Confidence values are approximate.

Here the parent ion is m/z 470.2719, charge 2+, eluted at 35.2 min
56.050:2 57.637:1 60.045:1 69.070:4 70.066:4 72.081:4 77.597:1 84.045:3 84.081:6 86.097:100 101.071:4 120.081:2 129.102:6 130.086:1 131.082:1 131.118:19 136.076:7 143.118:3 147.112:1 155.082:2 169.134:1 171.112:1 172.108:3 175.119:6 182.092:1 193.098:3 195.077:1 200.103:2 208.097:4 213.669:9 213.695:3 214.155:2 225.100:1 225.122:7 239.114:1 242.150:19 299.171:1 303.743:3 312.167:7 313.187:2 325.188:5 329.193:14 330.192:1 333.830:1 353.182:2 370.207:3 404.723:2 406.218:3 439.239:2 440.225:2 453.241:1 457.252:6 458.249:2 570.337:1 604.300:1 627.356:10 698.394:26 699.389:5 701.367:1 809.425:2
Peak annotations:
y1	175.119
y3	329.193
y4	457.252
y5	570.337
y6	627.356
y7	698.394
b2	242.150
b3	313.187
b4	370.207
y3-NH3	312.167
y4-H2O	439.239
y4-NH3	440.225
y8-NH3	809.425
b2-NH3	225.122
b4-NH3	353.182
a2	214.155
int(GI-CO)	143.118
int(PG)	155.082
int(GI)	171.112
int(QA-CO)	172.108
int(QA)	200.103
int(GIQ)	299.171
P immonium	70.066
Q-NH3 immonium	84.045
L/I immonium	86.097
Q immonium	101.071
Suggested sequence: IQAGIQPGR, 99%
Modified residues: none
Formula: C40H70N14O12
Calculated monoisotopic mass: 938.5298 Da
Precursor error: -0.5 ppm
Bond coverage: 6 of 8
Source protein: GntR family (MngR) (FTRO_0060680, A0A3F3H4G2)
Protein positions: 165-173
Species: Fructobacillus tropaeoli

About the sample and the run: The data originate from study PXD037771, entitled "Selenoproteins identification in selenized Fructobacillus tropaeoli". The sample was prepared from Fructobacillus tropaeoli. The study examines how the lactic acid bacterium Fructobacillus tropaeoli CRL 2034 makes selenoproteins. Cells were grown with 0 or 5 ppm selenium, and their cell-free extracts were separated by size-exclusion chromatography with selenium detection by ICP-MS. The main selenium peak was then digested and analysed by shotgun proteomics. Sample details: strain: CRL 2034; material: cell-free extract; medium: MRSf; time: 24 h growth; extract: size-exclusion chromatography selenium peak fraction, trypsin digest. The digestion used trypsin. Instrument used: Q Exactive HF. Fragmentation used: HCD.